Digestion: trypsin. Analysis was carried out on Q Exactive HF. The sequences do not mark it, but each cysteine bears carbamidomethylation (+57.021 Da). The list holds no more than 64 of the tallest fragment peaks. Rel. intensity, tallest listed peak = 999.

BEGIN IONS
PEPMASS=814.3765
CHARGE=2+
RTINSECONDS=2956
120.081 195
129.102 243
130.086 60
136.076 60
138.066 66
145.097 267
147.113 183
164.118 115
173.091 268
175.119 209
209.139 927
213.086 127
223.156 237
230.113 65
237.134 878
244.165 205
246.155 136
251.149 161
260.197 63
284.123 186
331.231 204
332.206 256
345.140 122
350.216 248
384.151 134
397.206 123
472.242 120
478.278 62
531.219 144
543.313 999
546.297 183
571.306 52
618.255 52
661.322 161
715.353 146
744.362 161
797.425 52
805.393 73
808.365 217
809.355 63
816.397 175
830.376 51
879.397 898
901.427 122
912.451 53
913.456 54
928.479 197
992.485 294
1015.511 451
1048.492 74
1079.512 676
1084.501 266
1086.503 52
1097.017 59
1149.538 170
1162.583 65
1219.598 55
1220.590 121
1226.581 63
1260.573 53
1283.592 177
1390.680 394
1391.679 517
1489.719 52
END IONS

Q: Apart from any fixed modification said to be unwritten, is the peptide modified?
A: The answer is yes: oxidation on M10.

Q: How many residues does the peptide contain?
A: The peptide is 16 residues long.

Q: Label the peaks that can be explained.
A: imm F at 120.081 | a2 at 145.097 | b2 at 173.091 | y1 at 175.119 | b3 at 230.113 | y2 at 246.155 | b4 at 345.140 | b5-H2O at 384.151 | b6-H2O at 531.219 | y5 at 546.297 | b7-H2O at 618.255 | y6 at 661.322 | y7-CH4SO at 744.362 | y7 at 808.365 | y8 at 879.397 | y9-CH4SO at 928.479 | y9 at 992.485 | y10-CH4SO at 1015.511 | y10 at 1079.512 | y11-CH4SO at 1162.583 | y12-CH4SO at 1219.598 | y11 at 1226.581 | y12 at 1283.592

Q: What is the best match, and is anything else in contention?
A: TAGDGFSIAM[Oxidation]DNSVAR
Reliability: confident, 99%
Probably mixed in: HVLQTFADGDPDALK [z=2] - y1 at 147.113 | b2 at 237.134 | y2 at 260.197 | y3 at 331.231 | b3 at 350.216 | b4 at 478.278 | y5 at 543.313 | b7 at 797.425 | y9 at 901.427 | b8 at 912.451 | y10 at 1048.492 | b10 at 1084.501 | y11 at 1149.538 | y13 at 1390.680